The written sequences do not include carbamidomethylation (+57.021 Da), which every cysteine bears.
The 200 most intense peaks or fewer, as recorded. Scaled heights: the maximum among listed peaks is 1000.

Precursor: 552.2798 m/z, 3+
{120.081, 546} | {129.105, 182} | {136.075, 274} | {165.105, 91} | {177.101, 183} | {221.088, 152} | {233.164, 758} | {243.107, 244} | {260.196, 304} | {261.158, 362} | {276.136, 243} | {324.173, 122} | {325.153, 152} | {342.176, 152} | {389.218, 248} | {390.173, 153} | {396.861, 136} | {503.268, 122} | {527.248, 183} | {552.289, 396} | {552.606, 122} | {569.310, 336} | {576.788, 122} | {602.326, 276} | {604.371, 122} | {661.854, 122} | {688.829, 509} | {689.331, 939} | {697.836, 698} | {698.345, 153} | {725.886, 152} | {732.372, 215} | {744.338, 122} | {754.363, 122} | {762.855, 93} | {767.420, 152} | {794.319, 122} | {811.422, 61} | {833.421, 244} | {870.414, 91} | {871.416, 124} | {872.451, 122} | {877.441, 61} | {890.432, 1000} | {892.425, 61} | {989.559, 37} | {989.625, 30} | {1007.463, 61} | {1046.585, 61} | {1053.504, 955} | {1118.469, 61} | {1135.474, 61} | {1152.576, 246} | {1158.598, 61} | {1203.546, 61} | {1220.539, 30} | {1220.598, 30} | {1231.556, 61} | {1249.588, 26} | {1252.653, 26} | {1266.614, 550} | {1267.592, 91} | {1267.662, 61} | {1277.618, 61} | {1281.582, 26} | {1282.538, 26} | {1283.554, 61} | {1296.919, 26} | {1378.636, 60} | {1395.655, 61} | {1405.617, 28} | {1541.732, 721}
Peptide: IFQNVYGTYGHDLK (prob. 99%)
Elemental formula: C77H111N19O22 | Precursor mass error: +1.5 ppm | Intensity explained: 71% | Backbone bonds with an ion: 10 of 13 | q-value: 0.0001 | Observed mass: 1653.818 Da | Order not shown by the fragments: G10-D12, L13-K14
Interpreted peaks:
imm(F): 120.081
imm(Y): 136.075
a2: 233.164
int. QN: 243.107
y2: 260.196
b2: 261.158
int. FQ: 276.136
int. QNV: 342.176
b3: 389.218
b4: 503.268
y9²⁺: 527.248
y5: 569.310
y10²⁺: 576.788
b5: 602.326
y12-H2O²⁺: 688.829
y12-NH3²⁺: 689.331
y12²⁺: 697.836
y6: 732.372
y13-NH3²⁺: 762.855
y7: 833.421
y8: 890.432
y9: 1053.504
y10: 1152.576
y11-NH3: 1249.588
y11: 1266.614
b12: 1395.655
y13: 1541.732

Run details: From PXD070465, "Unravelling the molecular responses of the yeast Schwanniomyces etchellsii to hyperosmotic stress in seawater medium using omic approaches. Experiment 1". The digestion used trypsin. The experiment used TripleTOF 6600+ as its mass spectrometer.